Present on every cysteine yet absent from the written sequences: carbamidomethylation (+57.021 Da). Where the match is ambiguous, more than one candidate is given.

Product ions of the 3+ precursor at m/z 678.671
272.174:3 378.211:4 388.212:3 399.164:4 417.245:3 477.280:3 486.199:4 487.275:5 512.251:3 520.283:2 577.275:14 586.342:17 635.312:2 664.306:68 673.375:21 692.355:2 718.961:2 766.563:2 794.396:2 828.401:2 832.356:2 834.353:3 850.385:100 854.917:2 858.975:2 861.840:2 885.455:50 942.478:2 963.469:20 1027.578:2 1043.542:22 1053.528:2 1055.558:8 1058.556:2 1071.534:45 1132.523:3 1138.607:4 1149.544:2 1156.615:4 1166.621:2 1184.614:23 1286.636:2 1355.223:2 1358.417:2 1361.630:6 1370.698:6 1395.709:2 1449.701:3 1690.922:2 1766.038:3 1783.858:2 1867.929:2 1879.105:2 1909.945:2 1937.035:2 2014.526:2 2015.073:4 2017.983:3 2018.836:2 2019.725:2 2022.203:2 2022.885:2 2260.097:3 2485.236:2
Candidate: HLHVVSPDWLWSCLER (0.99)
Elemental formula: C93H136N26O24S
Theoretical neutral mass: 2032.9942 Da
Matched intensity: 82%
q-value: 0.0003
Organism: Mus musculus
Neutral mass: 2032.991 Da
Fragment matches: {"388.212": "b3", "399.164": "internal-PDW", "417.245": "y3", "486.199": "internal-SPDW", "487.275": "b4", "512.251": "internal-PDWL", "577.275": "y4", "586.342": "b5", "664.306": "y5", "673.375": "b6", "850.385": "y6", "885.455": "b8", "963.469": "y7", "1043.542": "a9", "1053.528": "b9-H2O", "1071.534": "b9", "1132.523": "y8-NH3", "1149.544": "y8", "1156.615": "a10", "1166.621": "b10-H2O", "1184.614": "b10", "1361.630": "y10", "1370.698": "b11", "1783.858": "y14"}

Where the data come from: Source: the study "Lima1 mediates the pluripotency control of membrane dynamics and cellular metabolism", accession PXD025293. The sample was prepared from Mus musculus. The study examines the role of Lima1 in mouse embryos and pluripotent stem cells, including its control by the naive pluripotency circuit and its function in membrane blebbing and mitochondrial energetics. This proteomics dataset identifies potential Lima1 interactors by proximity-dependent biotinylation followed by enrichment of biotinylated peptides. Experimental condition: treatment: proximity-dependent biotinylation of Lima1 interactors; extract: anti-biotin antibody enrichment of biotinylated peptides. Cleaved with trypsin. Spectrometer: timsTOF Pro. Note that fragments of known charge are reported as if singly charged.